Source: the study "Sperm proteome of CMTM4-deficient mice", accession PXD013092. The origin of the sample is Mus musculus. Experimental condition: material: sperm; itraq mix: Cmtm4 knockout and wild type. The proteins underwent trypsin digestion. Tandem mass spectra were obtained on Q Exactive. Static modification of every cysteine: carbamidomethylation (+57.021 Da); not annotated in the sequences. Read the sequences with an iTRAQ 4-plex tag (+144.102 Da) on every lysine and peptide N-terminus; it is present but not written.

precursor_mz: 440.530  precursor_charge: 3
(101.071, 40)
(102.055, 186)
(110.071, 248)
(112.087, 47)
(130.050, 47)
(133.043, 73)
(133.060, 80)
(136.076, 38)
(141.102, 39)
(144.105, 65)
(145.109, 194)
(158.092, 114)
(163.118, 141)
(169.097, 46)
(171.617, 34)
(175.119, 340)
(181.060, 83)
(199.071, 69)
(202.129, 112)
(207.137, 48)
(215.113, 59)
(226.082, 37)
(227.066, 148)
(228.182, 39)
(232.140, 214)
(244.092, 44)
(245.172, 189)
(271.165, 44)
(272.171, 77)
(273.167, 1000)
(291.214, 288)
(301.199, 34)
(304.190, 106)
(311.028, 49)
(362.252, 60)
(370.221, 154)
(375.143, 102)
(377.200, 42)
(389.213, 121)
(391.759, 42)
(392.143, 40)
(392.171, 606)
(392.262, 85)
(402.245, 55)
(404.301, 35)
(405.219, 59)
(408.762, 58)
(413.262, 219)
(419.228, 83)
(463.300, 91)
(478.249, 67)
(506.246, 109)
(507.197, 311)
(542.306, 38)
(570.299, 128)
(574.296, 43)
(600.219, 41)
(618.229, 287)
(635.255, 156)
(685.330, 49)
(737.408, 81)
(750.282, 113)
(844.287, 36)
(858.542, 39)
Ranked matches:
  GAPAEDQDCGR	firm
Modifications: only the fixed ones; Chemical formula: C48[13C]3H82N17[15N]O21S; Explained intensity: 60%; Bonds covered: 9 of 10; Taxon: Mus musculus; Stretches of unproven order: A4-E5
Peak annotations: 273.167 (b2+), 392.171 (y3+), 175.119 (y1+), 507.197 (y4+), 618.229 (y5-NH3+), 232.140 (y2+), 145.109 (whole tag), 245.172 (a2+), 102.055 (immonium E), 635.255 (y5+), 370.221 (b3+), 570.299 (b5+), 158.092 (y1-NH3+), 750.282 (y6+), 202.129 (b1+), 375.143 (y3-NH3+), 133.043 (immonium C(cam)), 215.113 (y2-NH3+), 685.330 (b6+), 112.087 (immonium R-NH3), 169.097 (int AP), 244.092 (int DQ), 101.071 (immonium Q), 141.102 (int AP-CO), 542.306 (a5+)